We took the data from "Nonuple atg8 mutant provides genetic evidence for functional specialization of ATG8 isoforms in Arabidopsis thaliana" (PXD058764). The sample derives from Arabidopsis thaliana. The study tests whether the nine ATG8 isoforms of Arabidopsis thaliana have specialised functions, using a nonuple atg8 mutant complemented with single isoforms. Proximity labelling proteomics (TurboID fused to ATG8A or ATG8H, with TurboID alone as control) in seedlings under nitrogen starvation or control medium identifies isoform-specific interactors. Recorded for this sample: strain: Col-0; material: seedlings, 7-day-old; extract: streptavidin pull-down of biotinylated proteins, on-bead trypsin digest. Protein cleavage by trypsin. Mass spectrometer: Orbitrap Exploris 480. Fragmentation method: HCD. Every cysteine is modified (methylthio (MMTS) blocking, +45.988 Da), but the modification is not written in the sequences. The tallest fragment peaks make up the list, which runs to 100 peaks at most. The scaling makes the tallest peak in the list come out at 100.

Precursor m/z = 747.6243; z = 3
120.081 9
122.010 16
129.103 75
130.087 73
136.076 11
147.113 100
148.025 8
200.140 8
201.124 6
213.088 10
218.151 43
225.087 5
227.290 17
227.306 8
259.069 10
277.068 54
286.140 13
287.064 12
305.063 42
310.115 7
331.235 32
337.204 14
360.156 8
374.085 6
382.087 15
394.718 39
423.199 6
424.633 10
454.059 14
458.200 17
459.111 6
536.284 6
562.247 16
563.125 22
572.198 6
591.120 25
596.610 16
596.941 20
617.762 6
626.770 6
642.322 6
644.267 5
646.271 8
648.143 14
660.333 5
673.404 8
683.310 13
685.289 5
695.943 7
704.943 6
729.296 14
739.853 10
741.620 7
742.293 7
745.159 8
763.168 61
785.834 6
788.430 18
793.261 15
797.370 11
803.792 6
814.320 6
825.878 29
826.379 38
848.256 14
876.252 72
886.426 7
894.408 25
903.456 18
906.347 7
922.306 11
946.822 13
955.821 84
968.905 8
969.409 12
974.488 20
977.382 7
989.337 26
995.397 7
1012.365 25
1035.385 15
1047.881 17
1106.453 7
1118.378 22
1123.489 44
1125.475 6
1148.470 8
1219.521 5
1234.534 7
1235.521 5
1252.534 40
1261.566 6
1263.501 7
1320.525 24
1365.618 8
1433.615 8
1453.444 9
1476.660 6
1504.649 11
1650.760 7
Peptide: [Delta:H(2)C(2)]-ECCHGDLLECADDRADLAK [90%]
Mods: an acetaldehyde adduct on the N-terminus
Calculated monoisotopic mass: 2239.8499 Da
Precursor mass error: +0.5 ppm
Order taken from the database: R14-D16
What each peak is:
* 147.113 = y1
* 218.151 = y2
* 331.235 = y3
* 673.404 = y6
* 337.204 = y6^2+
* 788.430 = y7
* 394.718 = y7^2+
* 903.456 = y8
* 974.488 = y9
* 1123.489 = y10
* 562.247 = y10^2+
* 1252.534 = y11
* 626.770 = y11^2+
* 1365.618 = y12
* 683.310 = y12^2+
* 739.853 = y13^2+
* 797.370 = y14^2+
* 1650.760 = y15
* 825.878 = y15^2+
* 894.408 = y16^2+
* 596.610 = y16^3+
* 968.905 = y17^2+
* 646.271 = y17^3+
* 695.943 = y18^3+
* 305.063 = b2
* 454.059 = b3
* 591.120 = b4
* 648.143 = b5
* 763.168 = b6
* 382.087 = b6^2+
* 876.252 = b7
* 989.337 = b8
* 1118.378 = b9
* 1453.444 = b12
* 955.821 = b16^2+
* 1012.365 = b17^2+
* 1047.881 = b18^2+
* 129.103 = y1-H2O
* 130.087 = y1-NH3
* 200.140 = y2-H2O
* 201.124 = y2-NH3
* 886.426 = y8-NH3
* 1106.453 = y10-NH3
* 617.762 = y11-H2O^2+
* 745.159 = b6-H2O
* 946.822 = b16-H2O^2+
* 277.068 = a2
* 563.125 = a4
* 848.256 = a7
* 741.620 = prec-H2O^3+
* 259.069 = internal-CH-CO
* 286.140 = internal-GDL
* 287.064 = internal-CH
* 310.115 = internal-HGD
* 423.199 = internal-HGDL
* 458.200 = internal-ADDR
* 459.111 = internal-CHGD
* 596.941 = y16^3+ 13C
* 826.379 = y15^2+ 13C
* 969.409 = y17^2+ 13C